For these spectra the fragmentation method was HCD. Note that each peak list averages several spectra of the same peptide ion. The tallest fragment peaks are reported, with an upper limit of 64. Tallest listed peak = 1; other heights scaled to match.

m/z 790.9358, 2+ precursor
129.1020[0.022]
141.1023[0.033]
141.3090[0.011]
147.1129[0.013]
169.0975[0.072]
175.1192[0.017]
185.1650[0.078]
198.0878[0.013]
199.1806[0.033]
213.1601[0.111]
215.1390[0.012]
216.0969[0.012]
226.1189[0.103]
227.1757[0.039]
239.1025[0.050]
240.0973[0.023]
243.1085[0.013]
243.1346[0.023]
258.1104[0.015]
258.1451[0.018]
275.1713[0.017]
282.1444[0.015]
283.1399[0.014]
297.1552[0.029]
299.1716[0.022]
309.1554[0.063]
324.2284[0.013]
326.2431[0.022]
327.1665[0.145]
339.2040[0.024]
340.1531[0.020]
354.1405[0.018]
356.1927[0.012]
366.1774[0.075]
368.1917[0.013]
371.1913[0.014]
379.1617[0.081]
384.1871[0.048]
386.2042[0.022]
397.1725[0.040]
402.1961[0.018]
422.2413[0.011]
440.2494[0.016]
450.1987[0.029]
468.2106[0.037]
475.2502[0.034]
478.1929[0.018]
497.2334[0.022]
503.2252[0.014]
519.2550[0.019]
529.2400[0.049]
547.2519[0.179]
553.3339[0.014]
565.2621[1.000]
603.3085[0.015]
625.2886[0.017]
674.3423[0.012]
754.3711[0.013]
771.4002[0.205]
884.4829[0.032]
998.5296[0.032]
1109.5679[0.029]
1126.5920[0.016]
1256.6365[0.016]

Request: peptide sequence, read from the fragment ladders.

The precursor ion (m/z 790.9358, charge 2+) has a neutral mass of 1579.857 Da.

y series, read from the C-terminus, beginning at water plus a proton (19.018):
y1 147.1129: +128.0951 = K
y2 275.1713: +128.0584 = Q
y4 475.2502: +200.0789 = possibly A + E, or C + P
y5 603.3085: +128.0583 = Q
y6 674.3423: +71.0338 = A
y7 771.4002: +97.0579 = P
y8 884.4829: +113.0827 = L/I
y9 998.5296: +114.0467 = N
y10 1126.5920: +128.0624 = Q
Beyond the last y ion, up to the whole peptide (MH+): 454.27 = an open gap

b series, N-terminal end first, starting from the mass of a proton (1.007):
b2 213.1601: +212.1528 = possibly L/I + V
b3 326.2431: +113.0830 = L/I

From b 326.2431, y 1126.5920 and the neutral mass: 129.04 = E

Putting the steps together: <212.1528>LEQNLPAQ<200.0789>QK. This is not a full sequence. Mass does not tell L from I, so L stands for either.

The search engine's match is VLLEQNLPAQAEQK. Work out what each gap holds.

212.1528 Da is VL, whose residues add up to 212.152.
200.0789 Da is AE, whose residues add up to 200.080.
The whole peptide comes to 1579.857 Da, against 1579.857 measured.

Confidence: very strong, 99%
Interpreted peaks: y1+ = 147.1129, y2+ = 275.1713, y4+ = 475.2502, y5+ = 603.3085, y6+ = 674.3423, y7+ = 771.4002, y7++ = 386.2042, y8+ = 884.4829, y9+ = 998.5296, y10+ = 1126.5920, b2+ = 213.1601, b3+ = 326.2431, y1-H2O+ = 129.1020, y2-NH3+ = 258.1451, y7-NH3+ = 754.3711, y10-NH3+ = 1109.5679, a2+ = 185.1650, int PAQ = 297.1552, int QNL = 356.1927, int PAQA = 368.1917, int LEQ = 371.1913, int PAQAE = 497.2334, int PAQAEQ = 625.2886